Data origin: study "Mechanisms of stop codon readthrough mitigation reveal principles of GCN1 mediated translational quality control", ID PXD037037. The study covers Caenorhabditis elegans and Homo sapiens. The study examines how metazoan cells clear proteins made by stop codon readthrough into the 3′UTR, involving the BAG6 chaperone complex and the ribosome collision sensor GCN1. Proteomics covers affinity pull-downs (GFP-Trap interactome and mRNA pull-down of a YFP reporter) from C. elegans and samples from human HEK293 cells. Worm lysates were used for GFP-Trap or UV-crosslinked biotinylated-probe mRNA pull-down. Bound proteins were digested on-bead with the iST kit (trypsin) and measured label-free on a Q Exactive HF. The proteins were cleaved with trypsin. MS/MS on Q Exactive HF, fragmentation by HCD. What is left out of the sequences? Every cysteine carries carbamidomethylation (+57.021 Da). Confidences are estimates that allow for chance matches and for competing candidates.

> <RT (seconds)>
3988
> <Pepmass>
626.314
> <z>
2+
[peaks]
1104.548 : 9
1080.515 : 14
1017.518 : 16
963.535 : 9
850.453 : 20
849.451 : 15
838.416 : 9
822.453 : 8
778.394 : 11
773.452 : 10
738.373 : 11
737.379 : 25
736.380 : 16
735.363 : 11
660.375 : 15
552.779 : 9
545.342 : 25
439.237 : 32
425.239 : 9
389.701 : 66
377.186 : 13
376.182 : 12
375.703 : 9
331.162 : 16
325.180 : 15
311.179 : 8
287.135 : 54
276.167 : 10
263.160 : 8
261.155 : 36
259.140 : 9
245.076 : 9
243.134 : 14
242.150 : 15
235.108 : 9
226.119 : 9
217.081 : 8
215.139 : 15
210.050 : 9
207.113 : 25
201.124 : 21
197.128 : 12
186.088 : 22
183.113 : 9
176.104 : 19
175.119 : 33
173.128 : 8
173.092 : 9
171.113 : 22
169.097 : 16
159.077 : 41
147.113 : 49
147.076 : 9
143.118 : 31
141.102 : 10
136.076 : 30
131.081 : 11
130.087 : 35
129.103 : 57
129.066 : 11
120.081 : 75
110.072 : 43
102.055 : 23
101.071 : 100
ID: FSDEIDERLK
Estimated confidence: confident, 99%
Matched intensity: 27%
Bond coverage: 6 of 9
Protein's organism: Caenorhabditis elegans
Residues whose order the peaks leave open: D3-E4, E7-L9
Assignments: immonium E 102.055, immonium F 120.081, y1-H2O 129.103, y1-NH3 130.087, y1 147.113, a2 207.113, b2 235.108, y4 545.342, y9²⁺ 552.779, y5 660.375, y6 773.452, y8 1017.518, y9 1104.548